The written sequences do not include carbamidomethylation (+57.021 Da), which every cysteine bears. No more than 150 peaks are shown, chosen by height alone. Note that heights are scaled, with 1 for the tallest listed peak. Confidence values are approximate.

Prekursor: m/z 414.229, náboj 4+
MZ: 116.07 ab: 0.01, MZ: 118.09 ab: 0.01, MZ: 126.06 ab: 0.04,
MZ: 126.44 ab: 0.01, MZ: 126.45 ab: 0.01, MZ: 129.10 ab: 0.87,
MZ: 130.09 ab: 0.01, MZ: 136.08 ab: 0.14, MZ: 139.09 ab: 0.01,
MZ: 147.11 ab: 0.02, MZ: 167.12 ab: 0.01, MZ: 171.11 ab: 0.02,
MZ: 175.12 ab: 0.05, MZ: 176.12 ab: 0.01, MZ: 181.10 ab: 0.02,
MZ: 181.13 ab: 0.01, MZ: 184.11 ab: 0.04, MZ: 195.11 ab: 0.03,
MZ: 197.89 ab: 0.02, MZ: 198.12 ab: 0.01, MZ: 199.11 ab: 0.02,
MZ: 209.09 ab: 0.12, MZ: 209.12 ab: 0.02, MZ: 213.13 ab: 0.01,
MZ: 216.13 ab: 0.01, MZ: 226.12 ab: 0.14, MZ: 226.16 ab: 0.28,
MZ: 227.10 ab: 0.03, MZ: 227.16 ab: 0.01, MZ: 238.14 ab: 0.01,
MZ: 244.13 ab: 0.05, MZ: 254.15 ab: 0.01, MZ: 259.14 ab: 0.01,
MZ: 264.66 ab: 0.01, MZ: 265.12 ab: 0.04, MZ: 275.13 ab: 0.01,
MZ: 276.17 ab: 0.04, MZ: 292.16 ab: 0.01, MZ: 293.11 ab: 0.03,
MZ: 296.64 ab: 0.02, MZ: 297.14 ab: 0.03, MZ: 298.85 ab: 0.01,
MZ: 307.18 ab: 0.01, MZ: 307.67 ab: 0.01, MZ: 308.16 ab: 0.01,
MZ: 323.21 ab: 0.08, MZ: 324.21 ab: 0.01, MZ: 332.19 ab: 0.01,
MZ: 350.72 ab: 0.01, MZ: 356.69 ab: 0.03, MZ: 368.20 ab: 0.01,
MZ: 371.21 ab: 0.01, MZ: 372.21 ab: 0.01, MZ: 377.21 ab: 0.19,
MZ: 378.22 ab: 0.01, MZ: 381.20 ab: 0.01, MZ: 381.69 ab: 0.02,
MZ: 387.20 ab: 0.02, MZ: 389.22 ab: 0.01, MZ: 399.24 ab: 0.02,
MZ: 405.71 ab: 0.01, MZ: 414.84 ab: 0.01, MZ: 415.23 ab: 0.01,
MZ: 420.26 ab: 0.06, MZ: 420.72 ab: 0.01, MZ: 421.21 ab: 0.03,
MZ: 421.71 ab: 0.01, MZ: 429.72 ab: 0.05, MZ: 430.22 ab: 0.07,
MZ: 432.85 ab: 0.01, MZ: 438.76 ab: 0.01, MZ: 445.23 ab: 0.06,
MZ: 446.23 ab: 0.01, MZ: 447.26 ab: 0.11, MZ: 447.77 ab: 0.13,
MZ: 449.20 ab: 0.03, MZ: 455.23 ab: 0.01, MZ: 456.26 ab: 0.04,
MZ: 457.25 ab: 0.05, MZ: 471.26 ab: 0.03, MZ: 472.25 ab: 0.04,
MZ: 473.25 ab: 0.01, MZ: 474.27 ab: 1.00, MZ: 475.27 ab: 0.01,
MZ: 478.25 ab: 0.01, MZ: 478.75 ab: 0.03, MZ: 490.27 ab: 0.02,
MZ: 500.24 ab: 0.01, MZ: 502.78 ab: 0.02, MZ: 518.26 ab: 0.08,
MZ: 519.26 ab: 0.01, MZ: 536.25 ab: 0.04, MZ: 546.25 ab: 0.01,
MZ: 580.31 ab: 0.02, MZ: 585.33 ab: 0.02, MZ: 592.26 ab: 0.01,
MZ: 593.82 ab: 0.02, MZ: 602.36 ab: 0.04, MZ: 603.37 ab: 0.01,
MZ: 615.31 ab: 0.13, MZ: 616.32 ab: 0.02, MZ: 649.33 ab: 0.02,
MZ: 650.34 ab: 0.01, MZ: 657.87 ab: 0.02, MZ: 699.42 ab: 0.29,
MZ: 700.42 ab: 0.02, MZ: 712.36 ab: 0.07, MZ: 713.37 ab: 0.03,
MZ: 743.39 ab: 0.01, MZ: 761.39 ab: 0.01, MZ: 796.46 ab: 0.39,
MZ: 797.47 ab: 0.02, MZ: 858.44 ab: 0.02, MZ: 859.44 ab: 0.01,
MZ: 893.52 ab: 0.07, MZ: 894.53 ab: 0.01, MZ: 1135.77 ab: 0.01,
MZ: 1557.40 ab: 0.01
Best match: DKPKYEPPPKPTTR (strong, 95%)
Chemical formula: C75H120N20O22
Calculated mass: 1652.8886 Da
Backbone bonds with an ion: 9 of 13
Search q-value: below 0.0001
Protein: 26S proteasome regulatory subunit 4 homolog (SMACR_03926, A0A8S8ZW13)
Neutral mass: 1652.887 Da
Residues whose order the peaks leave open: D1-K2, P3-E6
Matched peaks:
* 136.08 = Imm-Y
* 167.12 = int(PP-CO)
* 171.11 = int(PT-CO)
* 175.12 = y1
* 176.12 = y1 13C
* 181.10 = int(PT-H2O)
* 195.11 = int(PP)
* 199.11 = int(PT)
* 216.13 = a2
* 226.12 = b2-H2O
* 226.16 = int(KP)
* 227.10 = b2-NH3
* 227.16 = int(KP) 13C
* 244.13 = b2
* 259.14 = y2-NH3
* 265.12 = int(YE-CO)
* 276.17 = y2
* 292.16 = int(KY)
* 293.11 = int(YE)
* 307.67 = b5-H2O++
* 308.16 = b5-NH3++
* 323.21 = int(PPK)
* 324.21 = int(PPK) 13C
* 377.21 = y3
* 378.22 = y3 13C
* 381.20 = b6++
* 389.22 = int(PKY)
* 420.26 = int(PPPK)
* 429.72 = b7++
* 447.26 = y8++
* 456.26 = y4-H2O
* 474.27 = y4
* 475.27 = y4 13C
* 478.25 = b8++
* 502.78 = y9-H2O++
* 518.26 = b9-NH3++
* 585.33 = y5-NH3
* 602.36 = y5
* 603.37 = y5 13C
* 615.31 = b5-NH3
* 616.32 = b5-NH3 13C
* 699.42 = y6
* 700.42 = y6 13C
* 712.36 = int(PKYEPP)
* 713.37 = int(PKYEPP) 13C
* 796.46 = y7
* 797.47 = y7 13C
* 858.44 = b7
* 859.44 = b7 13C
* 893.52 = y8
* 894.53 = y8 13C
Apparently also in the isolation window: HHGIM(ox)IGM(ox)GQK, charge 3, m/z 414.20; its peaks: y1 147.11, b2 275.13, y3 332.19, b4 445.23, y5 536.25, y6 649.33

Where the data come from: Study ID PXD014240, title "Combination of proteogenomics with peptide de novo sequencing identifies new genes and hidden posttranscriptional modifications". Organism(s): Sordaria macrospora. Conditions of this sample: strain: R19027 (wild type); genotype: wild type; genome: PRJNA391581; material: mycelium; time: 7 days; medium: BMM liquid medium; method: trypsin digestion, pH 8. Proteins were digested with trypsin.